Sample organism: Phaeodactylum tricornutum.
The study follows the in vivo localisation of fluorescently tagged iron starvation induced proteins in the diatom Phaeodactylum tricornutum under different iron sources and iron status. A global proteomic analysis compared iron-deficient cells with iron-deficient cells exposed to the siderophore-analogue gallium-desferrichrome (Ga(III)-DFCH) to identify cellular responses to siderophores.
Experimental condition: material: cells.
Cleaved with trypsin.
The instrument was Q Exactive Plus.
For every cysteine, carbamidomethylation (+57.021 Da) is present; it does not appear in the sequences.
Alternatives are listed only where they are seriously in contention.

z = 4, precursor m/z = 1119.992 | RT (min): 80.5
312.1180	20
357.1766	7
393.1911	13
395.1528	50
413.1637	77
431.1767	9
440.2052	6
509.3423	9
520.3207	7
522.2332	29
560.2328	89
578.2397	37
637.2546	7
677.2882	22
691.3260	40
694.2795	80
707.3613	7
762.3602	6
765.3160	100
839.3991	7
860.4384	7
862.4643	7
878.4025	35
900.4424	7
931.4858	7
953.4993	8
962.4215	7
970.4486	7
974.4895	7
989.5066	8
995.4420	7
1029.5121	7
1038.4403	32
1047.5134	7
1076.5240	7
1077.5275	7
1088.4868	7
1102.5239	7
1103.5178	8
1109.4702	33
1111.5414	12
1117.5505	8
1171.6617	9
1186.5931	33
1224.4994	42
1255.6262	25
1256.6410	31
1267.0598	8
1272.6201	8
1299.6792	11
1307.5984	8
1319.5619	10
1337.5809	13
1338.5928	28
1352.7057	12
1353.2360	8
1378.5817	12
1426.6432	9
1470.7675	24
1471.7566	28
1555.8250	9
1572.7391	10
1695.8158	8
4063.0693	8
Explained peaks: {"393.19": "y3 +MSR", "522.23": "y4 +E", "637.25": "y5 +D", "694.28": "y6 +G", "765.32": "y7 +A", "878.40": "y8 +I", "1038.44": "y9 +C", "1109.47": "y10 +A", "1224.50": "y11 +D", "1337.58": "y12 +L", "431.18": "b4", "578.24": "b5 +F", "691.33": "b6 +L", "1319.56": "y12-H2O", "312.12": "b3-H2O", "413.16": "b4-H2O", "560.23": "b5-H2O", "357.18": "int(IAGD)"}
Match: (ac)-ADTTFLFTSESVNEGHPDKFCDQVSDAVLDACIAGDEMSR
Estimated confidence: 90%
Elemental formula: C188H286N50O71S3
Calculated mass: 4475.9468 Da
Matched intensity: 55%
From protein: S-adenosylmethionine synthase (PHATRDRAFT_bd913, B7S466)
Residues: 2-41